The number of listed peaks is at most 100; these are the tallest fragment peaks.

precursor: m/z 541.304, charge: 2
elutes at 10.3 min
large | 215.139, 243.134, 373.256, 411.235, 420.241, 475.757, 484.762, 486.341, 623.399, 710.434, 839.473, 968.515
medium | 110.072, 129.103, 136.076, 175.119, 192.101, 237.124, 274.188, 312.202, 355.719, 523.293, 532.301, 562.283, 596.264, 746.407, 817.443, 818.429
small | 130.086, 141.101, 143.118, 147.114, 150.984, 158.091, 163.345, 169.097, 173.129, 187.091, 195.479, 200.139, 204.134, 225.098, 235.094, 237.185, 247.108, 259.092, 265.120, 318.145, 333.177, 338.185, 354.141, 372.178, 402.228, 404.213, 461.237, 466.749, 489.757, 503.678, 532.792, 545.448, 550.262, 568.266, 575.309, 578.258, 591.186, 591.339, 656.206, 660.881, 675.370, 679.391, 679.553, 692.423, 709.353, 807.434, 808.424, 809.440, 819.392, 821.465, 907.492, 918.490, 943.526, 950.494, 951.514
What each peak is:
839.47	y7
215.14	a2
243.13	b2
710.43	y6
484.76	y8 2+
420.24	y7 2+
623.40	y5
475.76	y8-H2O 2+
373.26	y3
968.52	y8
411.24	y7-H2O 2+
355.72	y6 2+
175.12	y1
312.20	y5 2+
532.30	parent-H2O 2+
274.19	y2
110.07	H immonium
808.42	b7
821.47	y7-H2O
709.35	b6
372.18	b3
532.79	parent-NH3 2+
907.49	b8
259.09	internal EE
692.42	y6-H2O
338.19	internal SIH
158.09	y1-NH3
Call: IEESIHVVR - uncertain; else IESEHIVVR - outside chance

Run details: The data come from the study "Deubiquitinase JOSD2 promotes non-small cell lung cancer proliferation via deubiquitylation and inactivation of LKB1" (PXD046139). The analysed material came from Homo sapiens. The sample: material: cell lysate affinity pull-down. Digestion protease: trypsin. Mass spectrometer Q Exactive Plus, fragmentation HCD.